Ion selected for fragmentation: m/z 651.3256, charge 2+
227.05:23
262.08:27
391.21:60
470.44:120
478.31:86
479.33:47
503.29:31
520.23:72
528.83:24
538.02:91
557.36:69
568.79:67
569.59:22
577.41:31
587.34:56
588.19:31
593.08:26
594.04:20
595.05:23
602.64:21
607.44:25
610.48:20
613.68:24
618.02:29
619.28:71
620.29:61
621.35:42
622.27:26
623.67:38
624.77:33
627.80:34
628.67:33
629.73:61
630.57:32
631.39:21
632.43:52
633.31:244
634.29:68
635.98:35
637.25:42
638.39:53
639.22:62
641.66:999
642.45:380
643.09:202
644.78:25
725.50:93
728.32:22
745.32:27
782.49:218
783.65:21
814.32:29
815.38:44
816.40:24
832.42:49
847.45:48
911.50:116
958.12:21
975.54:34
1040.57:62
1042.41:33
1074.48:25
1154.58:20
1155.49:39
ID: M(+15.99)NEEGPASPILK, confident
Elemental formula: C55H92N14O20S
Monoisotopic mass: 1300.6333 Da
Share of listed intensity explained: 31%
Bonds covered: 9 of 11
Precursor neutral mass: 1300.637 Da
Residues the ladder does not order: P6-A7, P9-I10
Ion assignments: y8 (782.49) | parent-NH3(2+) (643.09) | y4 (470.44) | y9 (911.50) | y7 (725.50) | b4 (520.23) | y5 (557.36) | y10 (1040.57) | b3 (391.21) | b8 (832.42) | b8-NH3 (815.38) | b11 (1155.49) | b10 (1042.41) | b4-NH3 (503.29) | b8-H2O (814.32) | b7 (745.32) | b2 (262.08) | b8-NH3 13C (816.40) | b7-NH3 (728.32) | y8 13C (783.65) | y6-H2O (610.48) | y11 (1154.58)

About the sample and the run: Organisms in this study: Bathymodiolus thermophilus and Bathymodiolus azoricus. Conditions of this sample: material: gill tissue. The proteins underwent trypsin digestion. Fragment m/z values are accurate only to about 0.5.